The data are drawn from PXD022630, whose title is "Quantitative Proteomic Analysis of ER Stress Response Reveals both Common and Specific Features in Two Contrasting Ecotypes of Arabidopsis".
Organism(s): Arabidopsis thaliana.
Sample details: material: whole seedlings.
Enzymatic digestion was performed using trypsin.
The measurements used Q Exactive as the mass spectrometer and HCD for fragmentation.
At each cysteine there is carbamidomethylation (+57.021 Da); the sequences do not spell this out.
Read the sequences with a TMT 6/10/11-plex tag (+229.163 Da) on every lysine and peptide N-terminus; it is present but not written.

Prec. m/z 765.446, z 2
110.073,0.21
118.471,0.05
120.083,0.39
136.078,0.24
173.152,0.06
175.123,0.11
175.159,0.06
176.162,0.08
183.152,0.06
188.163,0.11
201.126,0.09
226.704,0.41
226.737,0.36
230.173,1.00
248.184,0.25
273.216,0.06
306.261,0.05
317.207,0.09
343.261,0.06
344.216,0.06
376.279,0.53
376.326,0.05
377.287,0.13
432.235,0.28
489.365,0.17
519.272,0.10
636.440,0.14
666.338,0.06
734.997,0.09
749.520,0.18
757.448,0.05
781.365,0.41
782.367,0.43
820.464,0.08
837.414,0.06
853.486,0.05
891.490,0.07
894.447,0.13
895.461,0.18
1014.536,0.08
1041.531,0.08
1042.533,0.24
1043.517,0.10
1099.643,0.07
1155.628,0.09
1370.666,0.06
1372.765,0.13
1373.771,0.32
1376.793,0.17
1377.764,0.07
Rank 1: SDSFDLFLK, probability 99%
Modified residues: only the fixed ones
Molecular formula: C66[13C]8H114N12[15N]2O20
Share of listed intensity explained: 44%
Cleavages seen: 8 of 8
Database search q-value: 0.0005
Measured neutral mass: 1528.877 Da
Labelled peaks:
230.173	cleaved tag
376.279	y1
781.365	b5
120.083	imm. F
432.235	b2
749.520	y4
489.365	y2
636.440	y3
377.287	y1 iso1
894.447	b6
519.272	b3
317.207	b1
1041.531	b7
666.338	b4